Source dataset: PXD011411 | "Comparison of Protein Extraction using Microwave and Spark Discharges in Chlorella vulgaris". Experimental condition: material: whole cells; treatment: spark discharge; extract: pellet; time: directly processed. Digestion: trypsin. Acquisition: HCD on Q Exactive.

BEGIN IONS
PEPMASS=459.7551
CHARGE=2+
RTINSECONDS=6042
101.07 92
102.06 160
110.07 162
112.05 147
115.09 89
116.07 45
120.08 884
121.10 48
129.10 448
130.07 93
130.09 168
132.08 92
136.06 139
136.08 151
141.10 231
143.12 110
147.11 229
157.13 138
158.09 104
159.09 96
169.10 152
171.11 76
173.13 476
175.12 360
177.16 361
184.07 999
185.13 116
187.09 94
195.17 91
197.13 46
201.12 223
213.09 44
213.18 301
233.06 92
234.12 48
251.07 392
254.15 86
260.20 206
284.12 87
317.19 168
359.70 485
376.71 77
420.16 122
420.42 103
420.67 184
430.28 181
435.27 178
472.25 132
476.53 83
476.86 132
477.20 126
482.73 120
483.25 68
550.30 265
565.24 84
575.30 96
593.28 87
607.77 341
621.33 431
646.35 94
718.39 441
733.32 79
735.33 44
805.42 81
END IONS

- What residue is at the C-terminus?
  R = arginine.

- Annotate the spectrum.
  {"immonium F": 120.08, "y6^2": 359.70, "a2": 173.13, "y6": 718.39, "y5": 621.33, "y1": 175.12, "y4": 550.30, "b2": 201.12, "y3": 435.27, "y1-NH3": 158.09, "int(PAD)": 284.12, "y7": 805.42}

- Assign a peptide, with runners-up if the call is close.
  {"LSPADFLR": "99%"}